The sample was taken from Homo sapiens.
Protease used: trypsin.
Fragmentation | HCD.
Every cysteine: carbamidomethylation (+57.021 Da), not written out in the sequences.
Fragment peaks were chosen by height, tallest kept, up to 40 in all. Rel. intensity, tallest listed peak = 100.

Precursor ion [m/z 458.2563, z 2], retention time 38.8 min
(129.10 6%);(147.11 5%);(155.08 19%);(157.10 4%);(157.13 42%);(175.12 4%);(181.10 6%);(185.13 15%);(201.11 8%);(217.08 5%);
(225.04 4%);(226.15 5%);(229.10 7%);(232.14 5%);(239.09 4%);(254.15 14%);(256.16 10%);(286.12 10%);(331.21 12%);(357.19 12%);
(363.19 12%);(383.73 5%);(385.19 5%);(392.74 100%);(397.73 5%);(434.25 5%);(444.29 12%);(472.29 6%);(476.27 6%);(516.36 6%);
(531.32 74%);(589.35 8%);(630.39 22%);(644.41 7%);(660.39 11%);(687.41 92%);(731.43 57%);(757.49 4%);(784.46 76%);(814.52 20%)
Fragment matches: y1 +R at 175.12, y2 +G at 232.14, y3 +V at 331.21, y4 +L at 444.29, y5 +S at 531.32, y6 +V at 630.39, y7 +G at 687.41, y8 +P at 784.46, y8²⁺ at 392.74, b2 +MP at 229.10, b3 +G at 286.12, b4 +V at 385.19, y8-H2O²⁺ at 383.73, a2 at 201.11, a4 at 357.19, internal-GV-CO at 129.10, internal-PG at 155.08, internal-GV at 157.10, internal-PGV at 254.15
Likeliest peptide: MPGVSLVGR
Probability correct: 99%
Error: -3.0 ppm
Matched intensity: 67%
Backbone bonds with an ion: 8 of 8